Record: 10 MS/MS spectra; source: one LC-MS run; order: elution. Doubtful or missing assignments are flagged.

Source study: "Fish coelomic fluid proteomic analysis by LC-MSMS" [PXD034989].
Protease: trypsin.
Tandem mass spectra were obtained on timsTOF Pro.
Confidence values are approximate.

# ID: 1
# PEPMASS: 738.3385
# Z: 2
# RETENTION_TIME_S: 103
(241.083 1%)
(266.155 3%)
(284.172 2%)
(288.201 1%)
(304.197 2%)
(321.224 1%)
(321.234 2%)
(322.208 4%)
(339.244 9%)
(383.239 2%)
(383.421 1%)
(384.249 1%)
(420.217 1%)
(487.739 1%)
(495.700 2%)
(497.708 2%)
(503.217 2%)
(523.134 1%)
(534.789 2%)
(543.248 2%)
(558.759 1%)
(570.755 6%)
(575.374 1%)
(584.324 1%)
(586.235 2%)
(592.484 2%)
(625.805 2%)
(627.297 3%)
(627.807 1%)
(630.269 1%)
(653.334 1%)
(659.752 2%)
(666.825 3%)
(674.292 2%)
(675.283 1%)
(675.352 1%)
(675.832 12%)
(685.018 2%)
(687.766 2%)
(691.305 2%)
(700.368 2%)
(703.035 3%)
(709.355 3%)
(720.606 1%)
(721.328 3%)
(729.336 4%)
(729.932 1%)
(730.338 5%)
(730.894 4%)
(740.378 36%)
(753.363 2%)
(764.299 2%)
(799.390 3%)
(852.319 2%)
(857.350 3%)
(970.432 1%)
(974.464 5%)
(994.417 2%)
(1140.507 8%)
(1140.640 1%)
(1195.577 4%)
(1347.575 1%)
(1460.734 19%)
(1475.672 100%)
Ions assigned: 288.201 is y2, 709.355 is y5, 974.464 is y7, 487.739 is y7 2+, 1347.575 is y10, 674.292 is y10 2+, 630.269 is b5, 543.248 is y8-H2O 2+, 729.336 is parent-H2O 2+, 1475.672 is parent
Plausible peptides:
* KDEEQHYEELR	fairly high, 90%
Residues whose order the peaks leave open: D2-E4, Y7-E9, L10-R11

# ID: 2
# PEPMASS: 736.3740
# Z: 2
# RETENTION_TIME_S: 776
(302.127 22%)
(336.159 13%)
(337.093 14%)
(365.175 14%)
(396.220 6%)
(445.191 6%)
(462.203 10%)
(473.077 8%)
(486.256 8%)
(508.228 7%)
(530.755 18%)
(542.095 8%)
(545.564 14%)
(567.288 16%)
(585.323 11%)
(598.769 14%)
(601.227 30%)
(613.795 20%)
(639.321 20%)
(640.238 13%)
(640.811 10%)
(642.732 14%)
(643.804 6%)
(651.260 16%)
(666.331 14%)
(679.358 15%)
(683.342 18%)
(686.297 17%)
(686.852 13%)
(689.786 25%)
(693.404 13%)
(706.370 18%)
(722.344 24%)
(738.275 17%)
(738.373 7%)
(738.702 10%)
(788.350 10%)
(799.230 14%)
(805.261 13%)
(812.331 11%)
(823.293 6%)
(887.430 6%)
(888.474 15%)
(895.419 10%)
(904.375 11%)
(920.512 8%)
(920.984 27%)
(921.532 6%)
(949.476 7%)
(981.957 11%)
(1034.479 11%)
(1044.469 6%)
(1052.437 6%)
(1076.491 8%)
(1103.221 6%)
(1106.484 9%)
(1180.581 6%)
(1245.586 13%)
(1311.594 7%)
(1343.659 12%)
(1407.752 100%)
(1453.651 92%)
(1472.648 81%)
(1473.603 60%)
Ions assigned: 788.350 is y6, 887.430 is y7, 1343.659 is y11, 486.256 is b4, 585.323 is b5, 920.512 is b8, 1180.581 is y10-CH4SO, 613.795 is y10-H2O 2+
Plausible peptides:
* KVEEVVHVM[Oxidation]EEK	fairly high, 90%
Residues whose order the peaks leave open: V2-E4, H7-V8, M9-K12

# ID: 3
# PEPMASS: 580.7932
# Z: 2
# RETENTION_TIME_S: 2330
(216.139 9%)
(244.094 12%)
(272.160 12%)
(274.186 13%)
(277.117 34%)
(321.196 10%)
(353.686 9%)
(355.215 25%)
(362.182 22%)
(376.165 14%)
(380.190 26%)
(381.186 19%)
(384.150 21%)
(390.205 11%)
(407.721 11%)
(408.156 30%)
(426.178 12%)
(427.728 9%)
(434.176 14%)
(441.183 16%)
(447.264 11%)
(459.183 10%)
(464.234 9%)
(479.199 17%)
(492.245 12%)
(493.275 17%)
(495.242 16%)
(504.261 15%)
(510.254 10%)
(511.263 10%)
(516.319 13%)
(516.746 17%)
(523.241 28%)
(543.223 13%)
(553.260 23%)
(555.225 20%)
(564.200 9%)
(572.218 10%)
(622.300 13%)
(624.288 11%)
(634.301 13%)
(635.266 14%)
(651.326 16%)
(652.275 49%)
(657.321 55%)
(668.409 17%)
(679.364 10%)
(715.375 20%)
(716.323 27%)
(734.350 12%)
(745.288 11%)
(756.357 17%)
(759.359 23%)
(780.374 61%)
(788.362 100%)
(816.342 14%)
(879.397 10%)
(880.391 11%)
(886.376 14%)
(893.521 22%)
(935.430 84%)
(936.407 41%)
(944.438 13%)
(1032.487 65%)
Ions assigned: 510.254 is y4, 657.321 is y5, 788.362 is y6, 935.430 is y7, 1032.487 is y8, 516.746 is y8 2+, 504.261 is b4, 651.326 is b5, 780.374 is b6, 492.245 is y4-H2O, 355.215 is b3-H2O, 634.301 is b5-NH3, 376.165 is PFM internal, 408.156 is MFE internal, 555.225 is FMFE internal, 652.275 is PFMFE internal
Plausible peptides:
* KPFMFEYAK	high, 99%
Residues whose order the peaks leave open: Y7-K9

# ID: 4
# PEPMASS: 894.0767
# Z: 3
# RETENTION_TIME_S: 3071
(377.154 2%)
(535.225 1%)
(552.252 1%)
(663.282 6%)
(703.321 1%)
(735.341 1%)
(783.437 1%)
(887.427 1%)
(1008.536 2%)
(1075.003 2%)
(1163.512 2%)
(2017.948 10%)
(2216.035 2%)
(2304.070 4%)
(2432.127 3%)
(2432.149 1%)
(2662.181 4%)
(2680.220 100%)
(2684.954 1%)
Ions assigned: 2017.948 is y19, 2432.149 is y23, 377.154 is b3, 535.225 is b5, 663.282 is b6, 1163.512 is b11, 2304.070 is b22, 2680.220 is parent
Plausible peptides:
* [Gln->pyro-Glu]-QHQSAQPAFNALSPDKDADMPATEK	fairly high, 90%
Residues whose order the peaks leave open: Q1-H2, S4-A5, P7-A11, L12-A22, T23-K25

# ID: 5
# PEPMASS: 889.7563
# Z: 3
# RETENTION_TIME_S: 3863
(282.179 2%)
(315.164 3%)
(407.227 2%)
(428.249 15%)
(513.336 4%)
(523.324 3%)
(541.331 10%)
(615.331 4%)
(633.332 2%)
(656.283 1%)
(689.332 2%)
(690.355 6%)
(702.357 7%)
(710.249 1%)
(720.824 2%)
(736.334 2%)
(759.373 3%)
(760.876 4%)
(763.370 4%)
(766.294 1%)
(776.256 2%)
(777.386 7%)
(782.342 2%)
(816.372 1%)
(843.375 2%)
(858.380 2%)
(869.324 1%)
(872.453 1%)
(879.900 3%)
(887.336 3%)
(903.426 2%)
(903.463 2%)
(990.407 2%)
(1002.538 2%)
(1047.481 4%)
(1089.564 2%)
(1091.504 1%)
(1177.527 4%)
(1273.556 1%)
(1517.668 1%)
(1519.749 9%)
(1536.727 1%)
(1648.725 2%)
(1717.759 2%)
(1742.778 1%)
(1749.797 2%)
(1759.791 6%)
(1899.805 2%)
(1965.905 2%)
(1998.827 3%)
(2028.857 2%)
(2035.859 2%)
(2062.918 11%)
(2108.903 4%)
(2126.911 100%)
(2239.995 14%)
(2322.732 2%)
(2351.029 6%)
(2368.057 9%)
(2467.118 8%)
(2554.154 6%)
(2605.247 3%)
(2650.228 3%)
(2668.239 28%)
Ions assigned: 407.227 is y3, 615.331 is y5, 702.357 is y6, 1177.527 is y10, 2126.911 is y18, 2239.995 is y19, 2368.057 is y20, 2467.118 is y21, 2554.154 is y22, 428.249 is b4, 541.331 is b5, 1965.905 is b17, 2062.918 is y18-CH4SO, 2108.903 is y18-H2O, 2351.029 is y20-NH3, 282.179 is b3-H2O, 523.324 is b5-H2O, 513.336 is a5, 315.164 is SVQ internal, 656.283 is PEADKD internal
Plausible peptides:
* ISVQIPEADKDMYEC[Carbamidomethyl]SVSHAM[Oxidation]LK	fairly high, 90%
Residues whose order the peaks leave open: P6-Y13, E14-V17, H19-A20, M21-K23

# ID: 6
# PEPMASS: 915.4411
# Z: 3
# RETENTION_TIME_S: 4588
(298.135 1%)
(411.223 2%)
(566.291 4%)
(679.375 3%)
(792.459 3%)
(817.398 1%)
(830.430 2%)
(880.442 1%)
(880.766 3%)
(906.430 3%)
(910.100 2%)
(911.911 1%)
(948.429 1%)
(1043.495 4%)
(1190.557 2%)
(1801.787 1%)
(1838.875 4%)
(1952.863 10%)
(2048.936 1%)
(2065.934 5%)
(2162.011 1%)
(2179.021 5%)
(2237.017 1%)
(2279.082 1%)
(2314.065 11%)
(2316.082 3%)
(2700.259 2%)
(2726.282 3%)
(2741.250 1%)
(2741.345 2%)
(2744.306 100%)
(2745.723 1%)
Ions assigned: 906.430 is y9, 1043.495 is y10, 1190.557 is y11, 1952.863 is y20, 2065.934 is y21, 2179.021 is y22, 2316.082 is y23, 566.291 is b5, 679.375 is b6, 792.459 is b7, 1838.875 is b18, 2162.011 is y22-NH3, 298.135 is b3-H2O, 411.223 is b4-H2O, 2744.306 is parent
Plausible peptides:
* [Acetyl]-ATTLHLIGGGGGNSFEFHGMDNGATLK	fairly high, 90%
Residues whose order the peaks leave open: A1-L4, G8-E16, G19-K27

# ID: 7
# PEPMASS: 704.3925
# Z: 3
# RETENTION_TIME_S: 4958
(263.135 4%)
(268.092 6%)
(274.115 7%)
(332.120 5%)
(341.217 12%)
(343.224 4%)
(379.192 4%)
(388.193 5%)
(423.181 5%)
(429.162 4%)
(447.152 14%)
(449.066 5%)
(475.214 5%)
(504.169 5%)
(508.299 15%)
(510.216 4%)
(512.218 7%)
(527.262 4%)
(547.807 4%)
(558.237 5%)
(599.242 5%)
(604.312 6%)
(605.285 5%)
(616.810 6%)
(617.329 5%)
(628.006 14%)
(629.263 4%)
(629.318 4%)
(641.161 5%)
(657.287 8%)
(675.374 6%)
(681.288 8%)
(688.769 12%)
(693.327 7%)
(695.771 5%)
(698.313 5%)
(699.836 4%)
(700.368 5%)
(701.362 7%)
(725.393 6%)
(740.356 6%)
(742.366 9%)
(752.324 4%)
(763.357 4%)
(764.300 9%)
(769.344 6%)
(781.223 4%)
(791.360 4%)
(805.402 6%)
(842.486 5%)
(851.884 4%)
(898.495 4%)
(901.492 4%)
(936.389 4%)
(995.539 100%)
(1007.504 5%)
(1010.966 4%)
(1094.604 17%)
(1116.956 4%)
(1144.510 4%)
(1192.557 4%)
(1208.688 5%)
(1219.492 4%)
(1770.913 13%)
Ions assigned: 508.299 is y4, 898.495 is y7, 995.539 is y8, 1094.604 is y9, 547.807 is y9 2+, 341.217 is b3
Plausible peptides:
* VLQLTDSFIVPINYHVPR	fairly high, 90%
Residues whose order the peaks leave open: V1-Q3, L4-I9, I12-Y14, H15-R18

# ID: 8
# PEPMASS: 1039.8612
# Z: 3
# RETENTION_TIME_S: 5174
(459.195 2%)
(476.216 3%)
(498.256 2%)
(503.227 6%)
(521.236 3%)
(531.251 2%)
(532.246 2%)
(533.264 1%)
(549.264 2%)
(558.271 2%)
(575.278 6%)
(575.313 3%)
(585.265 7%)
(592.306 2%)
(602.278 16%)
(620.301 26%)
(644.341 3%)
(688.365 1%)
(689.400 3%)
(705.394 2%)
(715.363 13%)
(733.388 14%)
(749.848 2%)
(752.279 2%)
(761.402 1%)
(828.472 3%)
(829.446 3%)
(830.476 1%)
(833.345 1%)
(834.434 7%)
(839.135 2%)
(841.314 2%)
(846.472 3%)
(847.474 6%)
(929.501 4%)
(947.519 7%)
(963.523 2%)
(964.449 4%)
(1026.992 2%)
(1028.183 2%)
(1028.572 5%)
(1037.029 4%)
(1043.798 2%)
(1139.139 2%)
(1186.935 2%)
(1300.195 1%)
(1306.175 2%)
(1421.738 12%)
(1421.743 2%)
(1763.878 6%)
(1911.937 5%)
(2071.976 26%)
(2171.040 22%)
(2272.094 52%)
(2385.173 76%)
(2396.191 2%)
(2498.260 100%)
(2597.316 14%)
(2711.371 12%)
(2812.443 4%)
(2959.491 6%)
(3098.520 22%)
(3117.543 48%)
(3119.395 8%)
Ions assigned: 834.434 is y8, 1421.743 is y13, 1911.937 is y17, 2071.976 is y18, 2171.040 is y19, 2272.094 is y20, 2385.173 is y21, 2498.260 is y22, 2597.316 is y23, 2711.371 is y24, 2812.443 is y25, 2959.491 is y26, 521.236 is b5, 620.301 is b6, 733.388 is b7, 846.472 is b8, 947.519 is b9, 549.264 is y5-H2O, 503.227 is b5-H2O, 829.446 is b8-NH3, 929.501 is b9-H2O, 1028.572 is b10-H2O, 592.306 is a6, 705.394 is a7, 3117.543 is parent
Plausible peptides:
* ASFTNVIITVC[Carbamidomethyl]FEDVPQAYKPGIAYEGK	fairly high, 90%
Residues whose order the peaks leave open: A1-S2, F12-V15, P16-K20, P21-K28

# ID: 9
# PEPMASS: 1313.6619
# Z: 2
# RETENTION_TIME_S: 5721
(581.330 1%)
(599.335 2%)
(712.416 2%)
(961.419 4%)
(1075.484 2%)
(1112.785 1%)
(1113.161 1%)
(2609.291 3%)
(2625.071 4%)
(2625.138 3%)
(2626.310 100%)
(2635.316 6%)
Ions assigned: 961.419 is y8, 1075.484 is y9, 599.335 is b6, 712.416 is b7, 581.330 is b6-H2O, 2626.310 is parent
Plausible peptides:
* ISIGDLLPDSGVTLGLNPPLDGC[Carbamidomethyl]M[Oxidation]R	low, 60%
* another sequence or form	low, 40%

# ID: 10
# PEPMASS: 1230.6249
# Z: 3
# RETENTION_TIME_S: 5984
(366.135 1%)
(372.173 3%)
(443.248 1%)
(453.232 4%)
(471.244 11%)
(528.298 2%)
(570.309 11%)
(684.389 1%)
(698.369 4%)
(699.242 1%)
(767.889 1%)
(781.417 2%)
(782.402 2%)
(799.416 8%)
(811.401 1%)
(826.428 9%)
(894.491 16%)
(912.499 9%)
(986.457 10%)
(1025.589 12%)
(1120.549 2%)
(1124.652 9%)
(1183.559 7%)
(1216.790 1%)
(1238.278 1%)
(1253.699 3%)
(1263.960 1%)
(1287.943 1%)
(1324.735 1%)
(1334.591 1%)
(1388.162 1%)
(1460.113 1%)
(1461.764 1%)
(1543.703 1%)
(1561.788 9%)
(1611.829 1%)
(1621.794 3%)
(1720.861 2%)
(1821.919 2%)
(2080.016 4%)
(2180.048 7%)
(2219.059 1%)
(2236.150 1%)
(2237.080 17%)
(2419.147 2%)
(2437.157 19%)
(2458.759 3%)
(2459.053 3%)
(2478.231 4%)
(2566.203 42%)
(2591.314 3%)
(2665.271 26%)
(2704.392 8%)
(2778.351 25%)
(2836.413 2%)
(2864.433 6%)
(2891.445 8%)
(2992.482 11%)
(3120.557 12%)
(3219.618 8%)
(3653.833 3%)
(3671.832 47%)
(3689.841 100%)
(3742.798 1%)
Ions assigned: 826.428 is y8, 986.457 is y9, 767.889 is y14 2+, 1621.794 is y15, 811.401 is y15 2+, 1720.861 is y16, 528.298 is b5, 2478.231 is b23, 2591.314 is b24, 2704.392 is b25, 2864.433 is b26, 1388.162 is y26-NH3 2+
Plausible peptides:
* IDTVVRTLLVEAEGTPQM[Oxidation]VSHNALLC[Carbamidomethyl]PAEGPVEK	low, 60%
* another sequence or form	low, 40%